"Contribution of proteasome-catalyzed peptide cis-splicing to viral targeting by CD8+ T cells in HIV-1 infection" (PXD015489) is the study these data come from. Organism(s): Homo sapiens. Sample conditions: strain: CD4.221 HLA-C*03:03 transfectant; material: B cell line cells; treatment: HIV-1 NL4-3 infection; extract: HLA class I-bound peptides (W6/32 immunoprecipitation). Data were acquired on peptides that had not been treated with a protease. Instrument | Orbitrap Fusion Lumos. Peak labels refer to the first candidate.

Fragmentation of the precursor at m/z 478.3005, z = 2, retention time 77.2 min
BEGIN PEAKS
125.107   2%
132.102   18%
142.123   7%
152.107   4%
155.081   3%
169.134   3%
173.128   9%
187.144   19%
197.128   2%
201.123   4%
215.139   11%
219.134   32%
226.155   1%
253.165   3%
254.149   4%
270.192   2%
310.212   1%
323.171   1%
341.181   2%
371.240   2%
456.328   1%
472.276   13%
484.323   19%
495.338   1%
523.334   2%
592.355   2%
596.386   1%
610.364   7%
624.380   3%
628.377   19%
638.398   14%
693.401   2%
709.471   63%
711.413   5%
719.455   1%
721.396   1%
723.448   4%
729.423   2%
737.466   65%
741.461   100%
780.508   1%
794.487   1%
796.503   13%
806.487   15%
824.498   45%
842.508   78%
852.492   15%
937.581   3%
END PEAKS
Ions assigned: y1 at 132.102, internal PG at 155.081, a2 at 187.144, b2-H2O at 197.128, y2-H2O at 201.123, b2 at 215.139, y2 at 219.134, internal PGV at 254.149, internal LR at 270.192, b3-H2O at 310.212, internal PGVS at 341.181, internal TLR at 371.240, a4 at 456.328, y5 at 472.276, b4 at 484.323, y6-H2O at 610.364, y6 at 628.377, b6 at 638.398, a7 at 709.471, b7-H2O at 719.455, y7-H2O at 723.448, b7 at 737.466, y7 at 741.461, a8 at 796.503, b8-H2O at 806.487, b8 at 824.498, y8 at 842.508
Plausible peptides:
* LTLRPGVSL | near certain
Elemental formula: C43H78N12O12
Theoretical neutral mass: 954.5862 Da
Precursor mass error: +0.2 ppm
Bond coverage: 7 of 8
Protein match: DnaJ homolog subfamily A member 3, mitochondrial (DNAJA3, Q96EY1)
Protein's organism: Homo sapiens